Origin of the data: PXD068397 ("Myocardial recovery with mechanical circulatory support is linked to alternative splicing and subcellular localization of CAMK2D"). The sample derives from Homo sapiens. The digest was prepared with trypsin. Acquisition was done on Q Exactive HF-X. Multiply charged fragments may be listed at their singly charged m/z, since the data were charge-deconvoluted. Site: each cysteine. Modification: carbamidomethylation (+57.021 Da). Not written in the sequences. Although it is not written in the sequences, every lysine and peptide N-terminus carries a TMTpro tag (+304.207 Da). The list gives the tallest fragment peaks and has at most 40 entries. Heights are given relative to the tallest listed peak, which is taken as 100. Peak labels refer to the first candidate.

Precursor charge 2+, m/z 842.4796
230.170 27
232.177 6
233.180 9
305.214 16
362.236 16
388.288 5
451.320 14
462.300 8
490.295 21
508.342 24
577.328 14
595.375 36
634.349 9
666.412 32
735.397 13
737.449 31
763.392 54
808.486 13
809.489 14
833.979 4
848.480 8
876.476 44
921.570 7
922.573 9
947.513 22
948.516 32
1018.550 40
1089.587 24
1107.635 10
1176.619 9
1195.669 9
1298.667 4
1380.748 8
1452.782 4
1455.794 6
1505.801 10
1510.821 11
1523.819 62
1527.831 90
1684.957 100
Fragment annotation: [(305.214, "tag ion"), (362.236, "b1"), (451.320, "y1"), (462.300, "a2"), (490.295, "b2"), (508.342, "y2"), (577.328, "b3"), (595.375, "y3"), (634.349, "b4"), (666.412, "y4"), (735.397, "a5"), (737.449, "y5"), (763.392, "b5"), (808.486, "y6"), (848.480, "a6"), (876.476, "b6"), (921.570, "y7"), (947.513, "b7"), (1018.550, "b8"), (1089.587, "b9"), (1107.635, "y9"), (1176.619, "b10")]
Peptide: GQSGELAAASGK (99%)
Modified residues: only the fixed ones | Molecular formula: C59[13C]14H124N16[15N]4O24 | Theoretical neutral mass: 1682.9448 Da | Mass error: -0.1 ppm | Share of listed intensity explained: 53% | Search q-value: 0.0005 | Protein match: Talin-2 (TLN2, Q9Y4G6) | Position in protein: 1264-1275 | Precursor neutral mass: 1682.945 Da